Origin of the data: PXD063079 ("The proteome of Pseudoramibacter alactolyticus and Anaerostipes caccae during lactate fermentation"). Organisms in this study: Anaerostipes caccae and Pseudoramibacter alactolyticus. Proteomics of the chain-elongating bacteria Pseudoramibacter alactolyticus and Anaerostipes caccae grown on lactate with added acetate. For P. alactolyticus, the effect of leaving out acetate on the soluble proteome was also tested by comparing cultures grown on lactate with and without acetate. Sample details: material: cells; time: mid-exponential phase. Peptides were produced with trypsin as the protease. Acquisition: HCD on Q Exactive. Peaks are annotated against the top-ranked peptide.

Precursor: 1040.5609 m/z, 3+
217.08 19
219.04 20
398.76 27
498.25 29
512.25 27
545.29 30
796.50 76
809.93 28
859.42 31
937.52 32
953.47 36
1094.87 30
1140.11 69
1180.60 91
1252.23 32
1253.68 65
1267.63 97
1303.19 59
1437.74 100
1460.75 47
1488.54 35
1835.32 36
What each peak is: [(953.47, "y8"), (1180.60, "y11"), (1267.63, "y12"), (1437.74, "y14"), (498.25, "b5-H2O"), (937.52, "b9-H2O")]
Peptide call: TVSEVVNILNKESGVLGLSGGISSDFRDVK (tentative)